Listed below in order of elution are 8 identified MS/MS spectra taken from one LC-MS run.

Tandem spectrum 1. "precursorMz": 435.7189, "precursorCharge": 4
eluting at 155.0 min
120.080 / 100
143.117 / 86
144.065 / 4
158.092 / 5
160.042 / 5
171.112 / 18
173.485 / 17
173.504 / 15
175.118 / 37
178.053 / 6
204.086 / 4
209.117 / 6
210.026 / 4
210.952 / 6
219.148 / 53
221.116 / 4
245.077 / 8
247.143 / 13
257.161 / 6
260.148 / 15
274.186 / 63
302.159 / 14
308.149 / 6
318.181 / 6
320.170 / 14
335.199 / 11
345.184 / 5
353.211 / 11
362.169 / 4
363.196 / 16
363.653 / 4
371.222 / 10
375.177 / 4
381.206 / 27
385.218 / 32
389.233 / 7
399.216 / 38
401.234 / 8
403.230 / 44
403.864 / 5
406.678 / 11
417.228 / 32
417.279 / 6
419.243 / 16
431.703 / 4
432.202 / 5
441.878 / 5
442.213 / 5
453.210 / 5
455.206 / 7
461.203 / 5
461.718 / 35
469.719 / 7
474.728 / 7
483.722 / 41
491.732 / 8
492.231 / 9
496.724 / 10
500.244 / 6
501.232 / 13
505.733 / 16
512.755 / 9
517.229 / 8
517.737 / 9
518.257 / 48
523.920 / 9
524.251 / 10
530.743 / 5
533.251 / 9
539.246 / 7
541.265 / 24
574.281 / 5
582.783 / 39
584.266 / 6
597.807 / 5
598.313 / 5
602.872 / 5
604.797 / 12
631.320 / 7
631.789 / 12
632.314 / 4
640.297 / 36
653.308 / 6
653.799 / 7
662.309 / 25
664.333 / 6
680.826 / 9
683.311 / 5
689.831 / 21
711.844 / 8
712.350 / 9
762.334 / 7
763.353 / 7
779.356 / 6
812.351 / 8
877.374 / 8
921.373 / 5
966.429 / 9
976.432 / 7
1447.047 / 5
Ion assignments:
ion	m/z
immonium F	120.08
a_2	143.12
y_1-NH3	158.09
b_2	171.11
y_1	175.12
y_2-NH3	257.16
y_2	274.19
b_3	318.18
y_3-H2O	385.22
y_3	403.23
y_4-H2O	500.24
y_4-NH3	501.23
y_4	518.26
y_11-H2O²⁺	653.31
y_11-NH3²⁺	653.80
y_11²⁺	662.31
b_6	683.31
y_12²⁺	711.84
y_12²⁺ isotope	712.35
b_7	812.35
Proposed peptide: AVFVDLEPTVIDEVR + a calcium ion in place of two protons (+37.947 Da) (site open) (confidence 0.90)

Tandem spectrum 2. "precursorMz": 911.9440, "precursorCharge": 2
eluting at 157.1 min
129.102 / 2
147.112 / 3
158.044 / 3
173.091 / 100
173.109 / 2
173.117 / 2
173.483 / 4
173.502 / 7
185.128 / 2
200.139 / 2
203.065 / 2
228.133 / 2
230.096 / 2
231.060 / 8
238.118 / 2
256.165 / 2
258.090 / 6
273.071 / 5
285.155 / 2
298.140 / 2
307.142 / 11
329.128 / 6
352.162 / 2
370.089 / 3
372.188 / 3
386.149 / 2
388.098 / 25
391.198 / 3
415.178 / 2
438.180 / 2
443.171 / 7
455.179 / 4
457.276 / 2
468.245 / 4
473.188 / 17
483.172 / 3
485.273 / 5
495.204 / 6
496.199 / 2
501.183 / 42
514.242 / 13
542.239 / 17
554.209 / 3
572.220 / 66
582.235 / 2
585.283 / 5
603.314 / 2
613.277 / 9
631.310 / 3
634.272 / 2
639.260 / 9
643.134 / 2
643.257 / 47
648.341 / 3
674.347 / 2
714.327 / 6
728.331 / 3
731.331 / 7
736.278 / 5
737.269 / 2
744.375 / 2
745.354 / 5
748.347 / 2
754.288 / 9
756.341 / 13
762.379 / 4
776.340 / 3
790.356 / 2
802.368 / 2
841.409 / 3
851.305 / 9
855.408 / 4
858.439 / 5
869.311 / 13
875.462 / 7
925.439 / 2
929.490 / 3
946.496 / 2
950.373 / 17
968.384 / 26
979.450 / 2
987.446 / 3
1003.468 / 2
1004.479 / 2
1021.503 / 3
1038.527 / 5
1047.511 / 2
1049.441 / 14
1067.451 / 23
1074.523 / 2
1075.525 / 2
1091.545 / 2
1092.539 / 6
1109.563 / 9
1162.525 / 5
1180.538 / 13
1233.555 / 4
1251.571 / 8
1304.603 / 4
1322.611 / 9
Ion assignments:
ion	m/z
y_2	173.09
internal GLN	285.16
internal APC(cam)	329.13
b_4	372.19
internal PC(cam)AG	386.15
internal NIY	391.20
internal PC(cam)AGG	443.17
a_5	457.28
b_5-NH3	468.25
b_5	485.27
internal PC(cam)AGGV	542.24
b_6-NH3	631.31
b_6	648.34
y_8	714.33
b_7-H2O	744.38
b_7-NH3	745.35
b_7	762.38
b_8-NH3	858.44
b_8	875.46
b_9-NH3	1021.50
b_9	1038.53
b_10-H2O	1091.55
b_10-NH3	1092.54
b_10	1109.56
Proposed peptide: SGLNIYNLYAPC(cam)AGGVPG (confidence 0.90)
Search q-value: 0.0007

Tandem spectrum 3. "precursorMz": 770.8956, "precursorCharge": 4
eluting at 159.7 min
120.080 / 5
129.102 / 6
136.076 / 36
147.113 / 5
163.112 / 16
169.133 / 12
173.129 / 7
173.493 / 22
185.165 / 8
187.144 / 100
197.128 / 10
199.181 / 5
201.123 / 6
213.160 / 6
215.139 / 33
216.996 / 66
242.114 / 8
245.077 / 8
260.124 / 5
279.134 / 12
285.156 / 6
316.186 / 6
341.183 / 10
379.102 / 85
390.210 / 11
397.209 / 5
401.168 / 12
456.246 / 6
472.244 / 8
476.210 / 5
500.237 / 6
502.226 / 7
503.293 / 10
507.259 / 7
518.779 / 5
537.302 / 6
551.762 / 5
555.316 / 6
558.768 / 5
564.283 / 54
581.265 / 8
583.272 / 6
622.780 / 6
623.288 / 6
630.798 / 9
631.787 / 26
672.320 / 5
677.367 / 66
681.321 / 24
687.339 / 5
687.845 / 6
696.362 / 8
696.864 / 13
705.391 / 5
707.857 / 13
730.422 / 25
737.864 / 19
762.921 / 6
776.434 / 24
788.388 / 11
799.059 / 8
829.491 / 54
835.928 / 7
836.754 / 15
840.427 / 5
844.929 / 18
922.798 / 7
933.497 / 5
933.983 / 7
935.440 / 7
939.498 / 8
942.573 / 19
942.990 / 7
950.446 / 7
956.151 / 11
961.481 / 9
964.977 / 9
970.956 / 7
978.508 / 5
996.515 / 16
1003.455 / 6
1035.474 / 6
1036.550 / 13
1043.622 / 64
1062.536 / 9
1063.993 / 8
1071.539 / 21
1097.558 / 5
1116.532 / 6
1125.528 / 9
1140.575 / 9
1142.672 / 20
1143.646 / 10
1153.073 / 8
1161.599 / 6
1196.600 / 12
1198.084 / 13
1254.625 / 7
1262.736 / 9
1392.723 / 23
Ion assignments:
ion	m/z
y_1-H2O	129.10
immonium Y	136.08
y_1	147.11
internal TV-CO	173.13
internal VI-CO	185.17
a_2	187.14
b_2-H2O	197.13
internal TV	201.12
internal VI	213.16
b_2	215.14
internal TGT-H2O	242.11
internal TGT	260.12
b_3	316.19
internal PVAE	397.21
b_5-H2O	456.25
y_4	507.26
b_6-H2O	555.32
y_5	564.28
y_6	677.37
y_13²⁺	696.86
y_7	776.43
b_16²⁺	788.39
y_23³⁺	799.06
b_17-H2O²⁺	835.93
y_24³⁺	836.75
b_17²⁺	844.93
b_19-H2O²⁺	933.98
y_8	939.50
b_19²⁺	942.99
y_28³⁺	956.15
b_20²⁺	978.51
y_9	996.52
b_22-H2O²⁺	1062.54
b_22²⁺	1071.54
y_22²⁺	1140.58
b_23²⁺	1153.07
y_11	1196.60
y_23²⁺	1198.08
y_24²⁺	1254.63
y_13	1392.72
Proposed peptide: TLTGTVIDSGDGVTHVIPVAEGYVIGSC(cam)IK with a sodium ion in place of a proton (+21.982 Da) (unlocalised) (confidence 0.90)

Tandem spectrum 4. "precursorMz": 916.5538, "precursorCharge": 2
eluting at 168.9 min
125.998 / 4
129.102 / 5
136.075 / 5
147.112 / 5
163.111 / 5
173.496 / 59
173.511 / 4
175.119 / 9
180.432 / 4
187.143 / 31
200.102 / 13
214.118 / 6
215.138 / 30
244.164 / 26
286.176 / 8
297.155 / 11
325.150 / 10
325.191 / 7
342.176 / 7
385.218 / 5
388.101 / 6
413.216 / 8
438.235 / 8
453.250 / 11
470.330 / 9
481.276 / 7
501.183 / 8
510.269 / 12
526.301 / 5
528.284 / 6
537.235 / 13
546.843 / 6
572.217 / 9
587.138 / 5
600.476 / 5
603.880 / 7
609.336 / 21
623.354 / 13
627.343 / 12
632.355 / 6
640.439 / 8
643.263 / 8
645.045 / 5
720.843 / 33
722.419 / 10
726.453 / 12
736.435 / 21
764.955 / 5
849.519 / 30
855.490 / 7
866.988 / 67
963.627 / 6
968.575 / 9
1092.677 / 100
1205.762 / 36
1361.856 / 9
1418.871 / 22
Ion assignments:
ion	m/z
y_1-H2O	129.10
y_1	147.11
a_2	187.14
internal AQ	200.10
internal GGV	214.12
b_2	215.14
y_2	244.16
b_3	286.18
internal QGGV	342.18
b_5-H2O	453.25
y_4	470.33
b_6-H2O	510.27
b_6	528.28
y_10²⁺	546.84
b_7-H2O	609.34
internal PNIQAV	623.35
b_7	627.34
y_6	640.44
b_8-H2O	722.42
y_10	1092.68
y_11	1205.76
y_13	1361.86
y_14	1418.87
Proposed peptide: TIAQGGVLPNIQAVLLPK (confidence 0.99)
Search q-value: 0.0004

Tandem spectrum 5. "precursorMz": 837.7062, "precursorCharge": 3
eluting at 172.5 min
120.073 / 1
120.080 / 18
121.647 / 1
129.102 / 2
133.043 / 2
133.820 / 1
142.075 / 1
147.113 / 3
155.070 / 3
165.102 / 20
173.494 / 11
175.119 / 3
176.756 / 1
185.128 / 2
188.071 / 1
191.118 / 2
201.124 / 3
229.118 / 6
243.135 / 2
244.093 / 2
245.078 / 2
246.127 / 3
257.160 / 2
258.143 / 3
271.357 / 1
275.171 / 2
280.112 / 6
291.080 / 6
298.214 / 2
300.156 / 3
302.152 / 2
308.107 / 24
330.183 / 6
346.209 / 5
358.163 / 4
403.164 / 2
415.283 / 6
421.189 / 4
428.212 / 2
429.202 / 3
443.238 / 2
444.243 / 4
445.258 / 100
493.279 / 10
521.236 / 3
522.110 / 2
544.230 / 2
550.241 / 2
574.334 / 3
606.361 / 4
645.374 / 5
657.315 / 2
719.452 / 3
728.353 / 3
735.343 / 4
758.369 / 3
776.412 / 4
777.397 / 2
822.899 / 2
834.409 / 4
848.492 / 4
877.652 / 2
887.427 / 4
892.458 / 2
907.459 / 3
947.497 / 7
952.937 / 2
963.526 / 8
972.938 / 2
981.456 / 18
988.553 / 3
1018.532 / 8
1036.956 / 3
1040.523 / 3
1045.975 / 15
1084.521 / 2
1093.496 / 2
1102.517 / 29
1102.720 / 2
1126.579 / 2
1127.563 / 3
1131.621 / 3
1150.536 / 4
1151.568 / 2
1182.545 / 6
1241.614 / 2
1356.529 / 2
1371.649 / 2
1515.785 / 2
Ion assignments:
ion	m/z
immonium F	120.08
y_1-H2O	129.10
immonium C(cam)	133.04
y_1	147.11
y_2-H2O	257.16
y_2-NH3	258.14
y_2	275.17
a_2	280.11
internal LEG	300.16
b_2	308.11
y_3	346.21
internal LDE	358.16
internal C(cam)LE	403.16
b_3	421.19
y_4	493.28
b_4	550.24
y_5	606.36
y_6	719.45
y_20³⁺	735.34
y_14²⁺	758.37
y_15²⁺	822.90
y_7	848.49
y_16²⁺	887.43
y_17²⁺	952.94
y_8	963.53
y_18-NH3²⁺	972.94
y_18²⁺	981.46
y_19-H2O²⁺	1036.96
y_19²⁺	1045.98
y_20-H2O²⁺	1093.50
y_20²⁺	1102.52
y_21²⁺	1182.55
y_12	1371.65
Proposed peptide: FC(cam)LEGMEESGSEGLDELIFAQK with a sodium ion in place of a proton (+21.982 Da); the site is not settled (confidence 0.90)

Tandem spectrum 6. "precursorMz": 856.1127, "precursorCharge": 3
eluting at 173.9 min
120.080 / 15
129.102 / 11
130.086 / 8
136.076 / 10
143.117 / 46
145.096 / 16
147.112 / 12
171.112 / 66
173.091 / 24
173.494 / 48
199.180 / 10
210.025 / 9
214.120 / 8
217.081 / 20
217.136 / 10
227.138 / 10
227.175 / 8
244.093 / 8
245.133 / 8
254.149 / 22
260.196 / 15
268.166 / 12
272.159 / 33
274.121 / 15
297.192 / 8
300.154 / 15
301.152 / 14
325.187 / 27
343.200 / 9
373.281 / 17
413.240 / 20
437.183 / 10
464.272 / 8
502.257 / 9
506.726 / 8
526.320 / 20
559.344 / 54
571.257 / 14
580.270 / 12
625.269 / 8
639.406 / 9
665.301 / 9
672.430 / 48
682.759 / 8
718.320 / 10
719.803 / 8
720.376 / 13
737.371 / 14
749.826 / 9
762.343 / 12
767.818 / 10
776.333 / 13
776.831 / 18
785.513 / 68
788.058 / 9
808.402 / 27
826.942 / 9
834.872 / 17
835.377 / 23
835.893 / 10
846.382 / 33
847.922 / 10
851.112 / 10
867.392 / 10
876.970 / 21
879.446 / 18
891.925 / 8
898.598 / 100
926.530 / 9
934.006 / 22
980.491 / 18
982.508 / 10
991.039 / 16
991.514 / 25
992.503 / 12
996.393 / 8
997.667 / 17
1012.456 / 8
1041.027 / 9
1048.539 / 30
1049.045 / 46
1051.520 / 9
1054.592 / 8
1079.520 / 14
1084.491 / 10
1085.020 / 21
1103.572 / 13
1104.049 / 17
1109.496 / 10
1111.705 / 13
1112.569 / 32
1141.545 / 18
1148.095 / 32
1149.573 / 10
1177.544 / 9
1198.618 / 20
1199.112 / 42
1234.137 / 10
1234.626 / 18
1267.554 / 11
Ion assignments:
ion	m/z
y_1-H2O	129.10
y_1-NH3	130.09
a_2	143.12
internal AT-CO	145.10
y_1	147.11
b_2	171.11
internal AT	173.09
internal LI-CO	199.18
internal NV	214.12
internal LI	227.18
internal QD	244.09
b_3-H2O	254.15
y_2	260.20
b_3	272.16
internal IGE	300.15
internal TAQ	301.15
b_4-H2O	325.19
b_4	343.20
y_3	373.28
internal IIGE	413.24
y_5	559.34
y_6	672.43
y_7	785.51
y_17²⁺	876.97
y_8	898.60
y_19-NH3²⁺	982.51
y_19²⁺	991.04
y_9	997.67
y_20²⁺	1048.54
y_20²⁺ isotope	1049.05
y_21-H2O²⁺	1103.57
y_21-NH3²⁺	1104.05
y_10	1111.71
y_21²⁺	1112.57
y_22²⁺	1148.10
y_23²⁺	1198.62
y_23²⁺ isotope	1199.11
y_24²⁺	1234.14
b_13	1267.55
Proposed peptide: VATAQDDITGDGTTSNVLIIGELLK, carrying a sodium ion in place of a proton (+21.982 Da) at an undetermined site (confidence 0.90)

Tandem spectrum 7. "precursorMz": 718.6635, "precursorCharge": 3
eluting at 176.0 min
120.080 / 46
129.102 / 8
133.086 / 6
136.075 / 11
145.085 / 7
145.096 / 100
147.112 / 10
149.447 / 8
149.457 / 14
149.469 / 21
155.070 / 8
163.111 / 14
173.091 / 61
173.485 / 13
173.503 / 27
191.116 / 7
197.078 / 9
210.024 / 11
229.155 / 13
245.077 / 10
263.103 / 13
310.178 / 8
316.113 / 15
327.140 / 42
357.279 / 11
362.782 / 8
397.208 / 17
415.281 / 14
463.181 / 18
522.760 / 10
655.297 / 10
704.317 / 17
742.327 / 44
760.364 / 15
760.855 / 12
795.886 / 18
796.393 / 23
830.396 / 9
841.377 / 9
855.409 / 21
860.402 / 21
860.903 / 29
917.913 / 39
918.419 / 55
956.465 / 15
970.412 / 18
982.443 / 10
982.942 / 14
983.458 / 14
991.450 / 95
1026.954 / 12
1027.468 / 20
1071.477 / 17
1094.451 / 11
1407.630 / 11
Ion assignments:
ion	m/z
immonium F	120.08
y_1-H2O	129.10
immonium Y	136.08
a_2	145.10
y_1	147.11
b_2	173.09
internal DE	245.08
internal FD	263.10
y_2	310.18
internal DEA	316.11
y_3	397.21
internal AFDE	463.18
y_5	655.30
y_6	742.33
y_13²⁺	760.36
y_14²⁺	795.89
y_14²⁺ isotope	796.39
y_7	855.41
y_15²⁺	860.40
y_15²⁺ isotope	860.90
y_16²⁺	917.91
y_16²⁺ isotope	918.42
y_8	956.47
b_9	970.41
y_17-H2O²⁺	982.44
y_17-NH3²⁺	982.94
y_17²⁺	991.45
y_18²⁺	1026.95
y_9	1071.48
Proposed peptide: TAFDEAIAELDTLSEESYK with a sodium ion in place of a proton (+21.982 Da); the site is not settled (confidence 0.90)

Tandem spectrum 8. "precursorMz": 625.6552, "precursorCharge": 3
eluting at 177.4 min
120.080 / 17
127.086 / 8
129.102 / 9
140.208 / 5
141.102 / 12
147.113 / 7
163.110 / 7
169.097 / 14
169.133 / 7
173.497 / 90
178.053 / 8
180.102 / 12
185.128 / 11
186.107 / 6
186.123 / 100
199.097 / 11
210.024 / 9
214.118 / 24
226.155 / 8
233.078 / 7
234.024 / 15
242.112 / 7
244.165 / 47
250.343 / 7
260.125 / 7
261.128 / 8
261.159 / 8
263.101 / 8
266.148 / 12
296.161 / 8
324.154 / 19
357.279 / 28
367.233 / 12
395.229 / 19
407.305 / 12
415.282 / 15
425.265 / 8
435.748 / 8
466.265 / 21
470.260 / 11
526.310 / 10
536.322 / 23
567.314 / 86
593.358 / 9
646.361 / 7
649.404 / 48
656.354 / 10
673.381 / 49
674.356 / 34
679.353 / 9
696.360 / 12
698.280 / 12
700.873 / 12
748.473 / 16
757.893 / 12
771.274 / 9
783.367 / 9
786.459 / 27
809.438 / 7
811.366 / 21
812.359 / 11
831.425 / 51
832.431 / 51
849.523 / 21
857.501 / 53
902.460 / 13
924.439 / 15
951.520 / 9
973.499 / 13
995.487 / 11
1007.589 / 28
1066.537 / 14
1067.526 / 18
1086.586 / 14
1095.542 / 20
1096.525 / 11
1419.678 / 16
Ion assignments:
ion	m/z
immonium F	120.08
y_1-H2O	129.10
y_1	147.11
a_2	186.12
b_2	214.12
y_2-H2O	226.16
y_2	244.17
internal EPP	324.15
y_4	470.26
y_5	567.31
y_6	696.36
b_6	698.28
y_14²⁺	757.89
a_7	783.37
y_7	809.44
b_7	811.37
y_15²⁺	831.43
b_8	924.44
y_9	951.52
b_9	995.49
b_10	1066.54
Proposed peptide: NVFDEAILAALEPPEPK plus a sodium ion in place of a proton (+21.982 Da), site not determined (confidence 0.90)

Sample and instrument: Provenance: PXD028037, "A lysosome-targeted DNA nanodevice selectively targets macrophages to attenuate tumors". Source organism: Mus musculus. Digestion: trypsin. MS instrument: Orbitrap Fusion Lumos | fragmentation: HCD.